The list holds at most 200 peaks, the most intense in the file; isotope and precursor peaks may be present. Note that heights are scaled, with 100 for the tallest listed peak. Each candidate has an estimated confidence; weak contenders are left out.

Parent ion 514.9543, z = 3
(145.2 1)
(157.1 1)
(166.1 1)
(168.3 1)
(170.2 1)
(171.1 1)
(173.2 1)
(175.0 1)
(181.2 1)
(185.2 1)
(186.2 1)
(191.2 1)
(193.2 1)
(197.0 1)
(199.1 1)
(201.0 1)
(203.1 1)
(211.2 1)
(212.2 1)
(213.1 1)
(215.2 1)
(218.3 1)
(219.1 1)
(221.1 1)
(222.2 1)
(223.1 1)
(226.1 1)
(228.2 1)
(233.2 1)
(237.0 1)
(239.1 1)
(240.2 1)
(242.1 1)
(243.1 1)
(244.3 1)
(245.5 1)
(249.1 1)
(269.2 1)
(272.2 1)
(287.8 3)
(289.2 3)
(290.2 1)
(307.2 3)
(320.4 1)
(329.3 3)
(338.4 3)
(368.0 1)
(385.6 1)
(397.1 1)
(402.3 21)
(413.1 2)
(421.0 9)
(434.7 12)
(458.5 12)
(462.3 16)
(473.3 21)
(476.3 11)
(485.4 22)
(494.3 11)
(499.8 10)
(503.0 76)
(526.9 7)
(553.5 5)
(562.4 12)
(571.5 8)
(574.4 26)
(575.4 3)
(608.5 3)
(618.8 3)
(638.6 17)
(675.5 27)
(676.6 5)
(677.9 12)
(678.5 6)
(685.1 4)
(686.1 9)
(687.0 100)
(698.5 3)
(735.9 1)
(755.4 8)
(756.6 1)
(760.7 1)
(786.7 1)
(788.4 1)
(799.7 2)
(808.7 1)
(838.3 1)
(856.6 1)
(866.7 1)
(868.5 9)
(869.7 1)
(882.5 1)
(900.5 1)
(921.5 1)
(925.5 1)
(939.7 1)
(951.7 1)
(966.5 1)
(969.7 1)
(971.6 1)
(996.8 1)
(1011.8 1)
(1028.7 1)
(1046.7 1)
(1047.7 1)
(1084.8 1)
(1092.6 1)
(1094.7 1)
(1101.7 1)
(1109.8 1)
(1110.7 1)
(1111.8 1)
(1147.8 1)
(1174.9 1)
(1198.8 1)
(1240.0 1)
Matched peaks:
  687.0 y12++
  675.5 y6
  574.4 y5
  485.4 b8++
  402.3 y3
  473.3 y4
  638.6 y11++
  677.9 y12-H2O++
  562.4 b10-H2O++
  434.7 b7++
  458.5 y12+++
  476.3 b8-H2O++
  868.5 b7
  571.5 b10++
  755.4 b6
  526.9 b9-H2O++
  676.6 y6 isotope
  685.1 b12++
  608.5 b5-H2O
  338.4 y6++
  575.4 y5 isotope
  329.3 y6-H2O++
  287.8 y5++
  289.2 y2
  869.7 b7 isotope
  756.6 b6 isotope
Proposed peptide: (cam)-IPTKEEITTAINR (probable, 85%)
Modifications: carbamidomethylation on the N-terminus
Molecular formula: C66H115N19O23
Precursor error: -0.2 ppm
Intensity explained: 64%
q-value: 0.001
Protein: 5-methyltetrahydropteroyltriglutamate--homocysteine methyltransferase (metE, A6QE38)
Location: 687-699

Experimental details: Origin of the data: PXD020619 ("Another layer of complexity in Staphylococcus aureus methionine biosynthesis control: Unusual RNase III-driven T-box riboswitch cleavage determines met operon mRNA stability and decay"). The material is from Staphylococcus aureus subsp. aureus str. Newman. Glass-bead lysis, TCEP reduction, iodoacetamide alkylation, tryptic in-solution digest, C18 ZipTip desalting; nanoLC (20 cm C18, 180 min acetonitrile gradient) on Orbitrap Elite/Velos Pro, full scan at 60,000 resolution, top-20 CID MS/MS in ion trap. Recorded for this sample: strain: Newman; material: cells; medium: chemically defined medium without methionine; treatment: methionine addition after methionine deprivation; dose: 10 mM methionine. Proteins were subjected to digestion with trypsin. Fragment masses are of low resolution, good to about 0.5 m/z.